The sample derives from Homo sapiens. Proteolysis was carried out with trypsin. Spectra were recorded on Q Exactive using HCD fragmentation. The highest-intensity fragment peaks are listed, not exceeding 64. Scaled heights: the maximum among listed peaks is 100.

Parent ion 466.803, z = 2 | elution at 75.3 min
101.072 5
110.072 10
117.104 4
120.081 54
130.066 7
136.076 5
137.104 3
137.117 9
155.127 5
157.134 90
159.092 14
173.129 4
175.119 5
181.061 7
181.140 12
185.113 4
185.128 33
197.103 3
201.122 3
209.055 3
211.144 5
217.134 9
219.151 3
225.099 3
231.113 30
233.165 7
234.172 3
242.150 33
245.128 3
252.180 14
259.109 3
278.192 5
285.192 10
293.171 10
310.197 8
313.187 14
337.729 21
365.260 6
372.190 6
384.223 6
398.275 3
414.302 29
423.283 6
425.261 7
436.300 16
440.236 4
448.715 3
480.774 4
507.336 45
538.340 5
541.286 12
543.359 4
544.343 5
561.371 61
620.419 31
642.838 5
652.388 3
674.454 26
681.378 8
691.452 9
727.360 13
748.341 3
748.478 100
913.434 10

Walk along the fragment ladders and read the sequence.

The precursor is at m/z 466.803, its charge is 2+, and its neutral mass is 931.591 Da.

y ions, from the C-terminus, starting at water plus a proton (19.018):
y1 181.140: +162.122 = R(+6.02)
y3 365.260: +184.120 = a gap that fits A + L/I (order open)
y4 436.300: +71.040 = A
y5 507.336: +71.036 = A
y6 620.419: +113.083 = L/I
y7 691.452: +71.033 = A
y8 748.478: +57.026 = G
Between the last y ion and the whole peptide (MH+): 184.12 = a gap that fits A + L/I (order open)

b-ion ladder, read starting at the N-terminus, from a single proton (1.007):
b2 185.128: +184.121 = a gap that fits A + L/I (order open)
b3 242.150: +57.022 = G
b4 313.187: +71.037 = A

So far the sequence reads {184.121}GALAA{184.120}R[Label:13C(6)], with masses in place of the unread parts. Each L may be isoleucine.

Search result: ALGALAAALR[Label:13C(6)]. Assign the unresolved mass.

AL weighs 184.121, for the gap of 184.121.
AL weighs 184.121, for the gap of 184.120.
The whole peptide comes to 931.591 Da, against 931.591 measured.

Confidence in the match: secure
Fragment annotation:
* 157.13 = a2
* 181.14 = y1
* 185.13 = b2
* 242.15 = b3
* 285.19 = a4
* 313.19 = b4
* 365.26 = y3
* 436.30 = y4
* 507.34 = y5
* 620.42 = y6
* 691.45 = y7
* 748.48 = y8